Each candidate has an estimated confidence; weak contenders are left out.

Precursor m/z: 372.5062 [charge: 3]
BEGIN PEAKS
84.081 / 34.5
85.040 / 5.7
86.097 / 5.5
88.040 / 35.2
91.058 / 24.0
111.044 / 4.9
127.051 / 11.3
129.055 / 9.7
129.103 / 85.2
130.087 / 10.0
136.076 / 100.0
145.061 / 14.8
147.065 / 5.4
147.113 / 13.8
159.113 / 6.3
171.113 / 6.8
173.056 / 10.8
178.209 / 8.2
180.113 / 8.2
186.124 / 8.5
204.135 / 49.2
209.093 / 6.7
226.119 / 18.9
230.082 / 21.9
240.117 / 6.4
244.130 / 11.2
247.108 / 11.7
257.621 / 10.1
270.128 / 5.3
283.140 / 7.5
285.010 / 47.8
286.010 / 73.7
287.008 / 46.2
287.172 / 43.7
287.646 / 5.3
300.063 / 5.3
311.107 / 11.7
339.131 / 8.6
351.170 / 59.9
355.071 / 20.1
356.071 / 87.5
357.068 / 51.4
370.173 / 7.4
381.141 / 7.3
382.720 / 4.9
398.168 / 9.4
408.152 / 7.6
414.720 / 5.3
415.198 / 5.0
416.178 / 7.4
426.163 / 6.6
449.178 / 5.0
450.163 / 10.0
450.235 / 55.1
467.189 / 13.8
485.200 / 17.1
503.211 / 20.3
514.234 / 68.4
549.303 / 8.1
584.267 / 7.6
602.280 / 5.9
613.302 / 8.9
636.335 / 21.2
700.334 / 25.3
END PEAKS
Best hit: DGDKSVYM[Oxidation]GK
Posterior probability: 99%
PTMs: oxidation on M8
Matched intensity: 56%
Bond coverage: 8 of 9
Order taken from the database: D1-G2
Ion assignments: 136.076 is Y immonium, 129.103 is y1-H2O, 514.234 is y4, 351.170 is y3, 450.235 is y4-CH4SO, 204.135 is y2, 287.172 is y3-CH4SO, 88.040 is a1, 84.081 is K-NH3 immonium, 700.334 is y6, 636.335 is y6-CH4SO, 503.211 is b5, 485.200 is b9 2+, 145.061 is a2, 147.113 is y1, 467.189 is int VYM[Oxidation]G, 173.056 is b2, 257.621 is y4 2+, 130.087 is y1-NH3, 398.168 is b4-H2O, 613.302 is y5, 186.124 is y2-H2O, 549.303 is y5-CH4SO, 584.267 is b6-H2O, 416.178 is b4, 602.280 is b6, 414.720 is y7 2+, 382.720 is y7-CH4SO 2+

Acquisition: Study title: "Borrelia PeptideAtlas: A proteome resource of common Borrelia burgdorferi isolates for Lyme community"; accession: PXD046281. The specimen is from Borreliella burgdorferi. Recorded for this sample: run type: fraction series; strain: B31-5A4; extract: total proteome, high pH reversed-phase fractionation; fraction: fraction 7.